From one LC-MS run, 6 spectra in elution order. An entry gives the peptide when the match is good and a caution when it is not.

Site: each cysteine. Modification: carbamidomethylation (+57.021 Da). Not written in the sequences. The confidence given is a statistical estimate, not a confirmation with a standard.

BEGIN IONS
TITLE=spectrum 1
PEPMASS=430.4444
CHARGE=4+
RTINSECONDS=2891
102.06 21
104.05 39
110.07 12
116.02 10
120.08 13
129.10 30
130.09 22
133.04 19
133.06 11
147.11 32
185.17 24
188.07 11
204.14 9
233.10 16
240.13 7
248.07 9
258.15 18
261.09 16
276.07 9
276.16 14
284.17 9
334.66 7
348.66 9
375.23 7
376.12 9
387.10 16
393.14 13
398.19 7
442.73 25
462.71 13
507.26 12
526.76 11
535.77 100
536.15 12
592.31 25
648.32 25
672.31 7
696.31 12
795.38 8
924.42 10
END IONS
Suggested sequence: MEN[Deamidated]CLGESRHEVEK
ID confidence: 99%
Close rivals: none in contention
Matched intensity: 67% | Backbone bonds with an ion: 9 of 13 | Precursor neutral mass: 1717.748 Da | Stretches of unproven order: M1-E2, S8-E11
Fragment annotation: 102.06 is imm E; 104.05 is imm M; 110.07 is imm H; 129.10 is y1-18; 130.09 is y1-17; 133.04 is imm C(cam); 147.11 is y1; 233.10 is a2; 248.07 is int(N[Deamidated]C-28); 258.15 is y2-18; 261.09 is b2; 276.07 is int(N[Deamidated]C); 276.16 is y2; 375.23 is y3; 376.12 is b3; 442.73 is y7^2; 507.26 is y8^2; 526.76 is y9-18^2; 535.77 is y9^2; 536.15 is b4; 592.31 is y10^2

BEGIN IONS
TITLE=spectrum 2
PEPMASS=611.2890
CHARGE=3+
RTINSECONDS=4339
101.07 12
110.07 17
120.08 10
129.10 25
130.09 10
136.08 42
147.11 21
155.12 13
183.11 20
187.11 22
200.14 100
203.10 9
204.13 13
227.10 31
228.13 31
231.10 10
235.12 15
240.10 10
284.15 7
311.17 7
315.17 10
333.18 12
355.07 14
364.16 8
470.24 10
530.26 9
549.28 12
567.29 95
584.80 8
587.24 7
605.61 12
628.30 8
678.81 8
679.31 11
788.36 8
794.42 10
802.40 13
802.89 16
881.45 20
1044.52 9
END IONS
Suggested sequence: NLTEQN[Deamidated]SYSNIPHEGK
ID confidence: 55%
Close rivals: NLTEQ[Deamidated]NSYSNIPHEGK [40%]
Localization is not certain.
Precursor neutral mass: 1830.845 Da
Fragment annotation (best match): 101.07 is imm Q; 110.07 is imm H; 129.10 is y1-18; 130.09 is y1-17; 136.08 is imm Y; 147.11 is y1; 187.11 is y2-17; 200.14 is a2; 203.10 is int(TE-28); 204.13 is y2; 228.13 is b2; 231.10 is int(TE); 235.12 is int(PH); 284.15 is y5^2; 311.17 is b3-18; 315.17 is y3-18; 333.18 is y3; 364.16 is int(PHE); 470.24 is y4; 549.28 is y5-18; 567.29 is y5; 605.61 is p-17^3; 678.81 is y12-18^2; 679.31 is y12-17^2; 794.42 is y7; 881.45 is y8; 1044.52 is y9

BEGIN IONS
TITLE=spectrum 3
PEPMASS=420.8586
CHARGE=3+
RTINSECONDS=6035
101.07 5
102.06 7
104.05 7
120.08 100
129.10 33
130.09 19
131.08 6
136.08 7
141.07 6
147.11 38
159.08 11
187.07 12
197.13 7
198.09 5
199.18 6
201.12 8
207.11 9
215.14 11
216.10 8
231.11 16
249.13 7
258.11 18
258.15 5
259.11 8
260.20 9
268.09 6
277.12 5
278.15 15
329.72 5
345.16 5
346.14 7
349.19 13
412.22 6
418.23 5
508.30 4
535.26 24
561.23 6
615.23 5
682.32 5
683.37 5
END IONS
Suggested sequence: EFSQSFDAAMK
ID confidence: 99%
Close rivals: none in contention
Matched intensity: 73% | Backbone bonds with an ion: 6 of 10 | Precursor neutral mass: 1259.554 Da | Stretches of unproven order: E1-F2, S3-S5, D7-A8
Fragment annotation: 101.07 is imm Q; 102.06 is a1; 104.05 is imm M; 120.08 is imm F; 129.10 is y1-18; 130.09 is y1-17; 147.11 is y1; 159.08 is int(DA-28); 187.07 is int(DA); 198.09 is int(SQ-18); 216.10 is int(SQ); 249.13 is a2; 258.11 is int(DAA); 259.11 is b2-18; 277.12 is b2; 278.15 is y2; 346.14 is b3-18; 349.19 is y3; 535.26 is y5; 561.23 is b5-18; 682.32 is y6

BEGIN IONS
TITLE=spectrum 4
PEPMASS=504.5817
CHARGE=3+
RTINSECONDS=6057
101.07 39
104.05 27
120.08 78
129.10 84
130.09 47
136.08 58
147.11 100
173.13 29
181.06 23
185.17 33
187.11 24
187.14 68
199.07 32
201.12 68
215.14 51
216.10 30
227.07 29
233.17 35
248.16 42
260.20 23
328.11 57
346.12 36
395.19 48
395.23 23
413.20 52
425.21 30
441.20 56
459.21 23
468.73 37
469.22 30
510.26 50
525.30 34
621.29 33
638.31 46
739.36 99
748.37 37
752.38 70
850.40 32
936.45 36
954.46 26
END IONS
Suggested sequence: EDTIVSQTQDFTK
ID confidence: 99%
Close rivals: none in contention
Matched intensity: 68% | Backbone bonds with an ion: 9 of 12 | Precursor neutral mass: 1510.723 Da | Stretches of unproven order: E1-T3, S6-Q7
Fragment annotation: 101.07 is imm Q; 120.08 is imm F; 129.10 is y1-18; 130.09 is y1-17; 147.11 is y1; 187.11 is int(VS); 187.14 is int(TI-28); 215.14 is int(TI); 216.10 is int(SQ); 227.07 is b2-18; 248.16 is y2; 328.11 is b3-18; 346.12 is b3; 395.23 is y3; 425.21 is y7-18^2; 441.20 is b4-18; 459.21 is b4; 468.73 is y8-18^2; 469.22 is y8-17^2; 510.26 is y4; 621.29 is y5-17; 638.31 is y5; 739.36 is y6; 850.40 is y7-17; 936.45 is y8-18; 954.46 is y8

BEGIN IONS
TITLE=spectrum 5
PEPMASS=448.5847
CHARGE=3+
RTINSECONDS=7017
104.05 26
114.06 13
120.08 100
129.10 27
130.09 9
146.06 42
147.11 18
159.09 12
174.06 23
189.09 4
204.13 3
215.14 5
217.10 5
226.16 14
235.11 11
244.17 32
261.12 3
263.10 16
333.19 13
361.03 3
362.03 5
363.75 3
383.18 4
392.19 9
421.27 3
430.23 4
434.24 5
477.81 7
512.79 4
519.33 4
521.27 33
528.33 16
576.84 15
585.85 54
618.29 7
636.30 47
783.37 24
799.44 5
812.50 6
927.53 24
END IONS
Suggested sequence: [Acetyl]-MDTLDRVVKPK
ID confidence: 99%
Close rivals: none in contention
Matched intensity: 45% | Backbone bonds with an ion: 7 of 10 | Precursor neutral mass: 1342.732 Da | Stretches of unproven order: R6-K9
Fragment annotation: 104.05 is imm M; 129.10 is y1-18; 130.09 is y1-17; 146.06 is a1; 147.11 is y1; 174.06 is b1; 226.16 is y2-18; 244.17 is y2; 363.75 is y6^2; 421.27 is y7^2; 477.81 is y8^2; 519.33 is y9-18^2; 528.33 is y9^2; 576.84 is y10-18^2; 585.85 is y10^2

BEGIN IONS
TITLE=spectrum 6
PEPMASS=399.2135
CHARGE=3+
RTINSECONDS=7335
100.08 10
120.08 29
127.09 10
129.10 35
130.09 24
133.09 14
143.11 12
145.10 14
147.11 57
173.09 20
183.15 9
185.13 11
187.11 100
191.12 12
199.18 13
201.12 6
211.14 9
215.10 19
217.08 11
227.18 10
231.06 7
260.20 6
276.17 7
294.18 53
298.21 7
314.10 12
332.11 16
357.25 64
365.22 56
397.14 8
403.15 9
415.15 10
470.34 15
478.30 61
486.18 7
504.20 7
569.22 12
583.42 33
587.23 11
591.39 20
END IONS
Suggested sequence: ATDDTTLLAFK
ID confidence: 99%
Close rivals: none in contention
Matched intensity: 59% | Backbone bonds with an ion: 8 of 10 | Precursor neutral mass: 1194.619 Da | Stretches of unproven order: A1-T2
Fragment annotation: 120.08 is imm F; 129.10 is y1-18; 130.09 is y1-17; 145.10 is a2; 147.11 is y1; 173.09 is b2; 185.13 is int(LA); 199.18 is int(LL-28); 217.08 is int(TD); 227.18 is int(LL); 231.06 is int(DD); 276.17 is y2-18; 294.18 is y2; 298.21 is int(LLA); 314.10 is int(TDD-18); 332.11 is int(TDD); 365.22 is y3; 403.15 is b4; 478.30 is y4; 486.18 is b5-18; 504.20 is b5; 587.23 is b6-18; 591.39 is y5

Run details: The biological material was derived from Homo sapiens. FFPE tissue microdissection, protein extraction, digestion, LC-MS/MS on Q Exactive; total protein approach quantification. Recorded for this sample: material: colorectal tissue, microdissected cells (FFPE); clinical group: adenoma. Protease: trypsin. The fragments were produced by HCD.